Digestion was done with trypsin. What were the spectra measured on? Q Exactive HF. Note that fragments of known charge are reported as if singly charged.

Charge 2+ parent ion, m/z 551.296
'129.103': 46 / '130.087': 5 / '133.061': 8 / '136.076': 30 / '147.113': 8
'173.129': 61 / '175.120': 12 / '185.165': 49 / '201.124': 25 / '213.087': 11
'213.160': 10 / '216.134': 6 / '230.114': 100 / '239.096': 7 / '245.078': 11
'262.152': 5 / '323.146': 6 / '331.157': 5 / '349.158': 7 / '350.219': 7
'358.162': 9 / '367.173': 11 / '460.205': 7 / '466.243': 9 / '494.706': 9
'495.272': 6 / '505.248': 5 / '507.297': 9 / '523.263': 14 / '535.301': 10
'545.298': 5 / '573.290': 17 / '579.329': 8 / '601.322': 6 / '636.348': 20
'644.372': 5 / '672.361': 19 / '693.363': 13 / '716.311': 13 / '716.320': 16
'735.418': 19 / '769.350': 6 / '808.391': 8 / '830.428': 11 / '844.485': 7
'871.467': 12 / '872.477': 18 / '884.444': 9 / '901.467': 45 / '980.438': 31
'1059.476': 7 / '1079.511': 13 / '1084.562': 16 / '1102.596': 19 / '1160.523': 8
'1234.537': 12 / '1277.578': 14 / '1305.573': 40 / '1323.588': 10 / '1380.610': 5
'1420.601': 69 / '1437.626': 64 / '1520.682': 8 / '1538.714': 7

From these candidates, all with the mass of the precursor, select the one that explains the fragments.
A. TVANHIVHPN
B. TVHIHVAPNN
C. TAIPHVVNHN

A fits best. Counting the matched b and y ions gives 12 for A, 3 for B and 1 for C.

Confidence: firm
What each peak is: y1 = 133.061, a2 = 173.129, b2 = 201.124, y2-NH3 = 213.087, y2 = 230.114, internal ANH = 323.146, internal HIV = 350.219, y3 = 367.173, y4 = 466.243, a5 = 495.272, b5-H2O = 505.248, b5 = 523.263, y5 = 579.329, b6 = 636.348, b7 = 735.418, y7 = 830.428, a8 = 844.485, b8 = 872.477, y8-NH3 = 884.444, y8 = 901.467